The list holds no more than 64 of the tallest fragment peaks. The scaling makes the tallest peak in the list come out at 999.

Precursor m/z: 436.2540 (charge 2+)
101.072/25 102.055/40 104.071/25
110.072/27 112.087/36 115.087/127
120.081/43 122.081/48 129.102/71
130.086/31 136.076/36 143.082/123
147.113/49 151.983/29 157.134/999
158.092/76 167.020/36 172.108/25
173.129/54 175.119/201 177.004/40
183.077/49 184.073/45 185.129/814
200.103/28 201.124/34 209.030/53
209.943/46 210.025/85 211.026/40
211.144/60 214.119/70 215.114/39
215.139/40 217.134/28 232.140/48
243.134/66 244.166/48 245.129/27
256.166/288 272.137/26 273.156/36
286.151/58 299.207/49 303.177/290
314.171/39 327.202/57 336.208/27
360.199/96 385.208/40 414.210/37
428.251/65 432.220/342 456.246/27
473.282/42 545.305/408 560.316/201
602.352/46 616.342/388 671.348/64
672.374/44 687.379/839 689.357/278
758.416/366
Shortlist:
1. LAAALEAGR: secure
PTMs: none
Intensity explained: 75%
Bonds covered: 8 of 8
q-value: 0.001
Observed mass: 870.493 Da
Residues the ladder does not order: none
Peaks accounted for:
y1: 175.119
y2: 232.140
y3: 303.177
y4: 432.220
y5: 545.305
y5++: 273.156
y6: 616.342
y7: 687.379
y8: 758.416
b2: 185.129
b3: 256.166
b4: 327.202
y1-NH3: 158.092
y2-NH3: 215.114
y3-NH3: 286.151
y4-H2O: 414.210
a2: 157.134
a4: 299.207
internal AA-CO: 115.087
internal AA: 143.082
internal AAA: 214.119
internal LE-CO: 215.139
internal LE: 243.134
internal ALE: 314.171
internal AALE: 385.208
imm(E): 102.055
imm(R-NH3): 112.087

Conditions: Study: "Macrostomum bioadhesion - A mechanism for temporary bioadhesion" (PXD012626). organism=Macrostomum lignano. Sample details: strain: DV1. Digestion enzyme: trypsin. Instrument: Q Exactive (fragmentation by HCD).